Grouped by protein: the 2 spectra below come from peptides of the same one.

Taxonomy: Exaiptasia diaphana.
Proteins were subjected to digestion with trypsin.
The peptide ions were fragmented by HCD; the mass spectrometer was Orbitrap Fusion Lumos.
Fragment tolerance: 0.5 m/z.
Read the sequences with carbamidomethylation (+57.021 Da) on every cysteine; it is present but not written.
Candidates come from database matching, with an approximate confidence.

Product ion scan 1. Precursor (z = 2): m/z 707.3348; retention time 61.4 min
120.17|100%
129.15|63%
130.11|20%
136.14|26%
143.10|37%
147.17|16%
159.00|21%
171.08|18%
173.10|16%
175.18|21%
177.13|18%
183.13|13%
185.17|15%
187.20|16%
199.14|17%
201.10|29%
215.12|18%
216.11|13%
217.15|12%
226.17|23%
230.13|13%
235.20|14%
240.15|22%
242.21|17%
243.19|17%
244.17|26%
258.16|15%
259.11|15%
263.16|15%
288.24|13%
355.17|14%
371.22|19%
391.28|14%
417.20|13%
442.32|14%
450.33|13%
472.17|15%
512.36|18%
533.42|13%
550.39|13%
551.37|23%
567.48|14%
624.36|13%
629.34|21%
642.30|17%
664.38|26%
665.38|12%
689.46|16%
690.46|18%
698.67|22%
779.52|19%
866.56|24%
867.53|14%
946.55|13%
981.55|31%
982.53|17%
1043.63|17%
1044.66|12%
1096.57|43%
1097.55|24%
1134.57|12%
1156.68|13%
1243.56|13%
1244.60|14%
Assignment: GLFDDSDLTFQR
Chance of being right: 99%
Assignments: immonium F = 120.17; a2 = 143.10; b2 = 171.08; y1 = 175.18; y3 = 450.33; y4 = 551.37; y5 = 664.38; y5 iso1 = 665.38; precursor-H2O^2 = 698.67; y6 = 779.52; y7 = 866.56; y7 iso1 = 867.53; b9-H2O = 946.55; y8 = 981.55; y8 iso1 = 982.53; y9 = 1096.57; y9 iso1 = 1097.55; y10 = 1243.56

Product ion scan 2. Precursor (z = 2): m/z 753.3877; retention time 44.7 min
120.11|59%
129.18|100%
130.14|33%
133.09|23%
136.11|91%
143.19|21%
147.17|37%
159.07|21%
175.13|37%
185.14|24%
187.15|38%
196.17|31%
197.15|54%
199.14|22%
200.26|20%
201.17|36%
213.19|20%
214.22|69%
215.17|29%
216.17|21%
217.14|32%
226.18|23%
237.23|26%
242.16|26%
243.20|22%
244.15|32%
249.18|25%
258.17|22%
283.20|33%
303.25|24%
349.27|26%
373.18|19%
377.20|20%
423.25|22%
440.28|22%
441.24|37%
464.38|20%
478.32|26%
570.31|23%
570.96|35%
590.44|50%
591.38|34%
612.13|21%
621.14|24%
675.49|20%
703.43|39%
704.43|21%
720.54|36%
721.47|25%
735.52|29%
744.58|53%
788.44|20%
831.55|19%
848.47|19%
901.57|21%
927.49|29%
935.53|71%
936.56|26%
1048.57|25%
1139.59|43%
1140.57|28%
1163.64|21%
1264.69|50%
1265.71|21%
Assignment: QITDLSQELETTK
Chance of being right: 99%
Assignments: y1-H2O = 129.18; y1 = 147.17; a2 = 214.22; b2 = 242.16; y3 = 349.27; b4-H2O = 440.28; b4-NH3 = 441.24; y4 = 478.32; y6 = 720.54; precursor-H2O^2 = 744.58; y7 = 848.47; y8 = 935.53; y8 iso1 = 936.56; y9 = 1048.57; b10-H2O = 1139.59; y10 = 1163.64; y11 = 1264.69; y11 iso1 = 1265.71

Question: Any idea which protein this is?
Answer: Uncharacterized protein (A0A913WWD4).